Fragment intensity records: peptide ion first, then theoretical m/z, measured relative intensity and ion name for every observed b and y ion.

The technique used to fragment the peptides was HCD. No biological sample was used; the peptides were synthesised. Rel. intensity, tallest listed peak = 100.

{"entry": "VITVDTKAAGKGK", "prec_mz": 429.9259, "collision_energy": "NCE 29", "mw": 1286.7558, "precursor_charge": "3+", "mz_values": [147.113,204.134,213.160,230.648,266.166,314.207,330.214,332.229,380.737,389.251,413.276,438.251,460.288,478.774,487.785,528.303,531.325,538.309,571.332,594.851,659.420,760.468,875.495,974.563,1075.611], "intensity_values": [1,4,12,1,1,1,1,1,10,2,1,12,4,1,10,1,10,100,1,18,2,3,9,1,1], "assignment": ["y1","y2","b2","y5++","y6++","b3","y7++","y3","y8++","y4","b4","y9++","y5","b10++","y10++","b5","y6","y11++","b12++","y12++","y7","y8","y9","y10","y11"]}

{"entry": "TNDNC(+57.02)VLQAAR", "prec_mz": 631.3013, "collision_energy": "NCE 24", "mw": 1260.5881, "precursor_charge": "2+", "mz_values": [175.119,216.098,246.156,317.193,331.125,409.221,445.168,445.252,466.243,523.756,558.336,580.777,605.198,657.404,704.267,817.435,931.478,945.409,1016.447,1046.505,1087.484,1160.548], "intensity_values": [21,45,28,59,23,2,19,70,4,4,100,12,14,52,9,30,28,4,3,50,3,1], "assignment": ["y1","b2","y2","y3","b3","y7++","b4","y4","y8++","y9++","y5","y10++","b5","y6","b6","y7","y8","b8","b9","y9","b10","y10"]}

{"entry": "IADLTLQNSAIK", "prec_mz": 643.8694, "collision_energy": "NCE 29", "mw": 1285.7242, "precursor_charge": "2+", "mz_values": [147.113,185.128,260.197,300.155,331.234,387.229,413.239,418.266,437.753,494.295,514.287,532.309,551.809,627.371,660.367,755.430,773.452,874.499,956.505,987.583,1027.542,1102.610,1140.626,1173.647], "intensity_values": [19,40,9,100,6,1,10,8,3,3,15,23,1,4,46,2,64,99,2,25,3,68,1,27], "assignment": ["y1","b2","y2","b3","y3","y7++","b4","y4","y8++","y9++","b5","y5","y10++","b6","y6","b7","y7","y8","b9","y9","b10","y10","b11","y11"]}

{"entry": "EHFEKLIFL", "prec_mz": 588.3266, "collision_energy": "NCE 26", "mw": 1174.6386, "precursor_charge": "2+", "mz_values": [132.102,267.109,279.170,392.254,392.703,414.177,449.245,505.338,522.779,523.805,543.220,633.433,671.315,762.476,784.399,897.483,909.544,1044.551,1046.603], "intensity_values": [11,57,100,3,3,13,11,1,32,31,7,8,7,12,22,43,41,6,1], "assignment": ["y1","b2","y2","y3","b6++","b3","b7++","y4","b8++","y8++","b4","y5","b5","y6","b6","b7","y7","b8","y8"]}

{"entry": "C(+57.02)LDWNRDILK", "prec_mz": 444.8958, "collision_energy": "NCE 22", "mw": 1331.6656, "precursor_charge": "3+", "mz_values": [147.113,260.197,274.122,322.708,373.281,379.730,389.149,423.190,472.769,480.703,488.308,530.283,537.245,586.825,593.787,960.399,1073.483], "intensity_values": [9,2,9,1,5,6,5,1,20,8,1,100,5,25,2,3,4], "assignment": ["y1","y2","b2","y5++","y3","y6++","b3","b6++","y7++","b7++","y4","y8++","b8++","y9++","b9++","b7","b8"]}

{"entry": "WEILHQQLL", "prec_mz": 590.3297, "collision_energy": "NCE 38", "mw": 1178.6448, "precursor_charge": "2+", "mz_values": [132.102,245.186,316.129,340.182,373.245,404.211,429.213,468.240,501.303,542.297,638.362,679.356,751.446,807.415,864.530,935.473,993.573,1048.557], "intensity_values": [32,31,100,15,2,43,25,3,3,5,59,38,10,46,10,22,8,3], "assignment": ["y1","y2","b2","b5++","y3","b6++","b3","b7++","y4","b4","y5","b5","y6","b6","y7","b7","y8","b8"]}

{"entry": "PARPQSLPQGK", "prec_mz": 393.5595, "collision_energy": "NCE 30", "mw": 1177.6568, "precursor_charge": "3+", "mz_values": [147.113,169.097,204.134,215.126,275.658,319.174,332.193,375.716,424.243,429.246,505.791,541.309,550.310,629.362,637.342,750.426], "intensity_values": [25,5,27,15,11,25,9,23,9,86,15,100,10,12,22,41], "assignment": ["y1","b2","y2","y4++","b5++","b6++","y3","b7++","b8++","y4","y9++","y10++","b5","y6","b6","b7"]}

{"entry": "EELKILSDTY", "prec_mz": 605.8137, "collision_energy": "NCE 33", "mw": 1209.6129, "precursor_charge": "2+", "mz_values": [182.081,259.092,283.129,372.177,398.156,485.188,500.271,598.272,613.356,711.356,726.440,813.472,839.451,928.499,952.535,1029.546], "intensity_values": [100,25,55,10,2,2,9,2,22,2,14,4,9,13,8,5], "assignment": ["y1","b2","y2","b3","y3","y4","b4","y5","b5","y6","b6","b7","y7","b8","y8","b9"]}

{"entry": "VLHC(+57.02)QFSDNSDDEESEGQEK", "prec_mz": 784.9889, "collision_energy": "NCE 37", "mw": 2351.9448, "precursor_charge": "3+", "mz_values": [147.113,213.160,276.155,319.658,350.219,393.192,404.214,436.708,461.235,494.221,510.249,590.278,594.759,638.308,677.310,785.376,806.353,872.408,935.395,987.435,1050.422,1101.478,1165.449,1188.510,1252.481,1303.537,1366.524,1418.564], "intensity_values": [17,4,31,3,69,1,8,3,96,4,24,34,3,46,100,40,47,12,21,23,26,8,16,3,7,2,1,3], "assignment": ["y1","b2","y2","b5++","b3","b6++","y3","b7++","y4","b8++","b4","y5","b10++","b5","y6","b6","y7","b7","y8","b8","y9","b9","y10","b10","y11","b11","y12","b12"]}